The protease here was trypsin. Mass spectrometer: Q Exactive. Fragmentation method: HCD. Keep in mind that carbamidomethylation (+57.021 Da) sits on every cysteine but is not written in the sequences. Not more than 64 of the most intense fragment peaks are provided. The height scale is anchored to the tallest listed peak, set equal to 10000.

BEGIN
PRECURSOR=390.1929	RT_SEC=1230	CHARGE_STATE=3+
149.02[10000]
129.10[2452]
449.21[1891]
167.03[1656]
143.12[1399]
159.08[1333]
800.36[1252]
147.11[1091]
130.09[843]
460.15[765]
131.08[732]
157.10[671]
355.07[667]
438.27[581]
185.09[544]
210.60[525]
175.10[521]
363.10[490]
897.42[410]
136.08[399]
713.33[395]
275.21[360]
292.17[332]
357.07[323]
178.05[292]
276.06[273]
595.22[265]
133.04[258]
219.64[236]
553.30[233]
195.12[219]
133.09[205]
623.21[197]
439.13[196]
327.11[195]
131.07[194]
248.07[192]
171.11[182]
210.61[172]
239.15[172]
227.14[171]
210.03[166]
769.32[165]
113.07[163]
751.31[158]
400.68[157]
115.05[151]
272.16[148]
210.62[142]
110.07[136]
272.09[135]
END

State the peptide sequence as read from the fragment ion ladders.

Taking the precursor at m/z 390.1929 with its charge of 3+, we get a neutral mass of 1167.557 Da.

y ions: C-terminus first, starting mass water plus a proton (19.018):
y1 147.11: +128.09 = K
y2 275.21: +128.10 = K
y3 438.27: +163.06 = Y
y4 553.30: +115.03 = D
y5 713.33: +160.03 = C(+57.02)
y6 800.36: +87.03 = S
y7 897.42: +97.06 = P
What is left from the last y ion to MH+: 271.14 = a gap that fits D + R (order open)

b series, reading in from the N-terminus, initial value a proton (1.007):
b2 159.08: +158.07 = a gap that fits A + S, or G + T (order open)
b3 272.16: +113.08 = L/I

Putting the steps together: {158.07}LPSCDYKK. This is not a full sequence. Leu and Ile weigh the same, so both are written L.

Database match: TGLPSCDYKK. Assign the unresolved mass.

158.07 = TG (calculated 158.069)
The peptide's calculated mass is 1167.559 Da.

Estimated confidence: very strong, 99%
Peak labels: 129.10 y(1)-H2O, 449.21 y(7)(2+), 159.08 b(2), 800.36 y(6), 147.11 y(1), 130.09 y(1)-NH3, 460.15 PSCD internal, 131.08 a(2), 438.27 y(3), 363.10 SCD internal, 897.42 y(7), 136.08 immonium Y, 713.33 y(5), 275.21 y(2), 133.04 immonium C(cam), 219.64 y(3)(2+), 553.30 y(4), 623.21 PSCDY internal, 439.13 CDY internal, 751.31 PSCDYK internal, 400.68 y(6)(2+), 272.16 b(3)